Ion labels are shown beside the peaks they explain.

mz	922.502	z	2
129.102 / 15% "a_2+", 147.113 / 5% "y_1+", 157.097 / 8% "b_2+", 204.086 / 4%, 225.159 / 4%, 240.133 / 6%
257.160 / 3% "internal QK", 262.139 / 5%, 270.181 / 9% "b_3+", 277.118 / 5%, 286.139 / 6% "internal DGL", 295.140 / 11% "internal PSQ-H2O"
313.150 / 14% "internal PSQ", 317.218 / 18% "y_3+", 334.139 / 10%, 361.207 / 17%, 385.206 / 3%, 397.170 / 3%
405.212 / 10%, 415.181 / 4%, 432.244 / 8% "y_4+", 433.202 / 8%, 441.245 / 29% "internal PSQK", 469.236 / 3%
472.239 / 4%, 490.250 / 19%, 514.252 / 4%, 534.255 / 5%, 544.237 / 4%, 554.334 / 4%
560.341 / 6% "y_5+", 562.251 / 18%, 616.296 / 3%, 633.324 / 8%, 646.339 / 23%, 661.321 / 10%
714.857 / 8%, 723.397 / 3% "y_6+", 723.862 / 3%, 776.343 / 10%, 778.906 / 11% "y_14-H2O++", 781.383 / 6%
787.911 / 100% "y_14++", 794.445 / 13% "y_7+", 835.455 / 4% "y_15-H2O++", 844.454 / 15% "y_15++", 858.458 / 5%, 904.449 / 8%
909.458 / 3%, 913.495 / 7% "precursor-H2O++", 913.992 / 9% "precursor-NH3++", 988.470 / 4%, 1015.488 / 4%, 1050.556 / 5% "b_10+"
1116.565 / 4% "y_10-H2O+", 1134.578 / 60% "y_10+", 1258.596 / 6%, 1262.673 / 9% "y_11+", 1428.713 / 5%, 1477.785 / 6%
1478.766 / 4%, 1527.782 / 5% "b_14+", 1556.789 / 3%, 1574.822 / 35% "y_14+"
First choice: GVIPSQKPQDAYKDGLK
Match probability: 0.99
PTMs: none
Molecular formula: C82H134N22O26
Bonds covered: 10 of 16
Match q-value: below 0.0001
Species: Nasonia vitripennis
Order taken from the database: G1-V2, P4-Q6, P8-D10, G15-L16

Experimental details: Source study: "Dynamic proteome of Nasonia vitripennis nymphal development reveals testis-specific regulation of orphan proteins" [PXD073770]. Organism: Nasonia vitripennis. Protease: trypsin. Acquisition was done on Q Exactive HF.